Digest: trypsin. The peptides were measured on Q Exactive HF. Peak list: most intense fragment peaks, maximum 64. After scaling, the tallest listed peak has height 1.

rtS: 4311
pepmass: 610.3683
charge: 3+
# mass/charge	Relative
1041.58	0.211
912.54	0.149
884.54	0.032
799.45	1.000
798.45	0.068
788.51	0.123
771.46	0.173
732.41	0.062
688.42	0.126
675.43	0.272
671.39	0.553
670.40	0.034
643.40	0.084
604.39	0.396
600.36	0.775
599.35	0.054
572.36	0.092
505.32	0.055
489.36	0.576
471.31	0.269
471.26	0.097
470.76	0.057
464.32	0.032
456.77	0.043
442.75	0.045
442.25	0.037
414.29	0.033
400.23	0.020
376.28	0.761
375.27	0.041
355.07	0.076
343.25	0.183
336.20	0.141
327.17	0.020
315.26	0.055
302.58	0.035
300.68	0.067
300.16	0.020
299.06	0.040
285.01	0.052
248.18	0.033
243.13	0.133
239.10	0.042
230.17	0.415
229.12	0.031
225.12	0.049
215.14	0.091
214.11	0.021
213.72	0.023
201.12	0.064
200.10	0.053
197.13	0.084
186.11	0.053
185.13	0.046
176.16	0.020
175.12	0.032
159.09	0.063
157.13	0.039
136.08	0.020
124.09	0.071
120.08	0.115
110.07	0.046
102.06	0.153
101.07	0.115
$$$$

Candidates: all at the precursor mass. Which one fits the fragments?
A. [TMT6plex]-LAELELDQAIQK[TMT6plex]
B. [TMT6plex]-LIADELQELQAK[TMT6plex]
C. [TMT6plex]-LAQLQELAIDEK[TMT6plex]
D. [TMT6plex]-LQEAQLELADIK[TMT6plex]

[TMT6plex]-LQEAQLELADIK[TMT6plex], choice D. Ion types: b and y; matched: 3 for A, 4 for B, 5 for C and 12 for D.

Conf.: high
Fragment annotation: {"376.28": "y1", "489.36": "y2", "604.39": "y3", "675.43": "y4", "788.51": "y5", "343.25": "b1", "471.31": "b2", "600.36": "b3", "671.39": "b4", "799.45": "b5", "912.54": "b6", "1041.58": "b7", "315.26": "a1", "572.36": "a3", "643.40": "a4", "771.46": "a5", "884.54": "a6", "157.13": "LA-CO internal", "185.13": "LA internal", "200.10": "AQ internal", "201.12": "DI-CO internal", "215.14": "LE-CO internal", "225.12": "LE-H2O internal", "229.12": "DI internal", "243.13": "LE internal", "300.16": "LAD internal", "101.07": "imm Q", "102.06": "imm E", "230.17": "intact tag"}